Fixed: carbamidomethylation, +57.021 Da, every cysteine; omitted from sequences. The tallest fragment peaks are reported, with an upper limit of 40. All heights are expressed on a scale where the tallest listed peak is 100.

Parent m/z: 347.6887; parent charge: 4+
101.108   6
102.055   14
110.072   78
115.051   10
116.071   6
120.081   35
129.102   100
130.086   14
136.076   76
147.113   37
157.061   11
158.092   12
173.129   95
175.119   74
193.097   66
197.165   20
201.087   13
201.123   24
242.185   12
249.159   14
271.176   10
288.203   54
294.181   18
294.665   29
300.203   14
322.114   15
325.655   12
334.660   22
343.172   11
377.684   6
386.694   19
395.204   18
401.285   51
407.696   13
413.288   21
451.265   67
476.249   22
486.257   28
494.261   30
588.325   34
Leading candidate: KIEDLSNHYIR (secure, 99%)
Mods: none
Elemental formula: C61H98N18O19
Precursor error: +0.1 ppm
Explained intensity: 55%
From protein: Alanine--tRNA ligase (ALA1, Q7SHP9)
Position in protein: 792-802
Organism: Neurospora crassa
Precursor neutral mass: 1386.726 Da
Residues the ladder does not order: K1-I2, E3-D4, S6-N7
Explained peaks: 175.119 is y1 +R | 288.203 is y2 +I | 451.265 is y3 +Y | 588.325 is y4 +H | 294.665 is y4^2 | 395.204 is y6^2 +SN | 242.185 is b2 +KI | 486.257 is b4 +ED | 158.092 is y1-NH3 | 271.176 is y2-NH3 | 343.172 is y5-NH3^2 | 386.694 is y6-NH3^2 | 101.108 is a1 | 173.129 is int(LS-CO) | 201.123 is int(LS) | 102.055 is E immonium | 110.072 is H immonium | 136.076 is Y immonium

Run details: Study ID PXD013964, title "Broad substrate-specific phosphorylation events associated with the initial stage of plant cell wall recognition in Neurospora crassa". Organism of origin: Neurospora crassa. The sample: strain: FGSC 2489; genotype: wild type; medium: Vogel's salts, pre-grown on 2% sucrose; treatment: glucomannodextrins; dose: 2 mM; time: 2 minute. The digestion used trypsin. For these measurements the instrument was Q Exactive.